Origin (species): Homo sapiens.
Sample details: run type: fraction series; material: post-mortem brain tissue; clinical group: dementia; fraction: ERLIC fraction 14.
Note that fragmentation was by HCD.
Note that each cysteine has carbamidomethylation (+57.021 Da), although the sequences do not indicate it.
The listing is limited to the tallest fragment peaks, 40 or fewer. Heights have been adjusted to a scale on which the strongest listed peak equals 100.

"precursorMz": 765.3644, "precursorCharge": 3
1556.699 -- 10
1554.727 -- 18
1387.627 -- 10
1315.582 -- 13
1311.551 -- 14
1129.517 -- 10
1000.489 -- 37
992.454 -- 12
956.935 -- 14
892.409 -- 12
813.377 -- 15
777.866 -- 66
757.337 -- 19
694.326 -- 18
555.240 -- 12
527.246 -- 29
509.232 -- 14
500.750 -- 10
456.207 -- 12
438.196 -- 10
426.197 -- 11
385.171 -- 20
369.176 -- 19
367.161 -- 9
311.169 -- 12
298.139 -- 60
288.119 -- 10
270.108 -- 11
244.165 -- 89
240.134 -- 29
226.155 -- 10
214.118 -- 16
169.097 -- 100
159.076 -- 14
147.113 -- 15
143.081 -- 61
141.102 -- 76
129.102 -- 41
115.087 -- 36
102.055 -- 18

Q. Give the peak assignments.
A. 147.113 (y1 +K) | 244.165 (y2 +P) | 1000.489 (y9) | 500.750 (y9^2) | 1129.517 (y10 +E) | 1315.582 (y12 +GE) | 1554.727 (y15 +PAA) | 777.866 (y15^2) | 813.377 (y16^2 +A) | 892.409 (y18^2 +SA) | 956.935 (y19^2 +E) | 992.454 (y20^2 +A) | 694.326 (y21^3 +P) | 143.081 (b2 +AA) | 214.118 (b3 +A) | 311.169 (b4 +P) | 129.102 (y1-18) | 226.155 (y2-18) | 115.087 (a2) | 141.102 (int AP-28) | 159.076 (int SA) | 169.097 (int AP) | 240.134 (int AAP) | 270.108 (int AES-18) | 288.119 (int AES) | 298.139 (int PAE) | 369.176 (int APAE) | 385.171 (int PAES) | 426.197 (int PAAGE) | 456.207 (int PAESA) | 527.246 (int PAESAA) | 555.240 (int PAAGEE) | 102.055 (E immonium)

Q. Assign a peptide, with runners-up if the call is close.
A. {"AAAPAESAAPAAGEEPSKEEGEPK": "near certain, 99%"}